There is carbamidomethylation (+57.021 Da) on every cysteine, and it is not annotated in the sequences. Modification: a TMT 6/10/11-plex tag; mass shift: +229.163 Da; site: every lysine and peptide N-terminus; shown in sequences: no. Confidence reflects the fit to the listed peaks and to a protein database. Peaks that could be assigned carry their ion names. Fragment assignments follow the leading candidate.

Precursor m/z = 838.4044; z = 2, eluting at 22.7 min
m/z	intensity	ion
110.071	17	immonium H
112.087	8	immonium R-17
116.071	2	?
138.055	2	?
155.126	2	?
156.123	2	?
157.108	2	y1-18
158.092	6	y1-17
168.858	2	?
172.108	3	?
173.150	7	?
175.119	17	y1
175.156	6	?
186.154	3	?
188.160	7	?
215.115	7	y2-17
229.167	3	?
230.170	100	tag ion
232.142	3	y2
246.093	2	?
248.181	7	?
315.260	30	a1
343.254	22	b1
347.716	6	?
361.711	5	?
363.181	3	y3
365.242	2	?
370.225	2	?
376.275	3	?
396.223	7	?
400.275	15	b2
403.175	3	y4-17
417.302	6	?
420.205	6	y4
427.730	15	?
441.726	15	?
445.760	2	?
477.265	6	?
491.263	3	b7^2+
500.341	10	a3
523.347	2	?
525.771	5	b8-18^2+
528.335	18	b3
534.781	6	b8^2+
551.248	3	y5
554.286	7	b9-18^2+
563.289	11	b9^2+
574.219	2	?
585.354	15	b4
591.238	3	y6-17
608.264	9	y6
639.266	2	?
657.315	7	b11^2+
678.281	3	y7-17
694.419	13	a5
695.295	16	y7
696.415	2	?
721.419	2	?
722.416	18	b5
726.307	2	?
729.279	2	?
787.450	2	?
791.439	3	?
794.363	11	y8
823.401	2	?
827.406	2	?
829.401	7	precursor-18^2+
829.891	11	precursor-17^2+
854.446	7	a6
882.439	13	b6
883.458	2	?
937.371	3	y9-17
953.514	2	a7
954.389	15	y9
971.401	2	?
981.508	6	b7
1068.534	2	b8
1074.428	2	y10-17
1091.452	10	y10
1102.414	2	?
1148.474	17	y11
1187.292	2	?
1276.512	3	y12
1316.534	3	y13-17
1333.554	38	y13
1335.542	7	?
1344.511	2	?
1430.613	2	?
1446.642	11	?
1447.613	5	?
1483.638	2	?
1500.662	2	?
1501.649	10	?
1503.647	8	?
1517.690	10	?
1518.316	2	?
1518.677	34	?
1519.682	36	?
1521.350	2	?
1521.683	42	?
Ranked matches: {"IGQGHCVSGMGMGR": "99%"}
Bonds covered: 13 of 13
Protein: Fibrillin-1 (FBN1, P35555)
Location: 2681-2694
Organism: Homo sapiens
Measured neutral mass: 1674.794 Da

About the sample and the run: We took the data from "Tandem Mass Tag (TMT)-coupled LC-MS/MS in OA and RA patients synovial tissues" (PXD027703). The origin of the sample is Homo sapiens. Quantitative proteomics comparing synovial tissue from rheumatoid arthritis and osteoarthritis patients undergoing joint replacement. Patient samples were pooled into three groups per disease, TMT-labelled, combined into one multiplex and fractionated by high pH reversed phase; each run is one fraction of the mixed sample. The sample: run type: fraction series; material: synovial tissue; mixed groups: rheumatoid arthritis pools and osteoarthritis pools; extract: high pH reversed-phase peptide fraction. Enzymatic digestion was performed using trypsin. The instrument was Q Exactive, and the fragmentation method was HCD.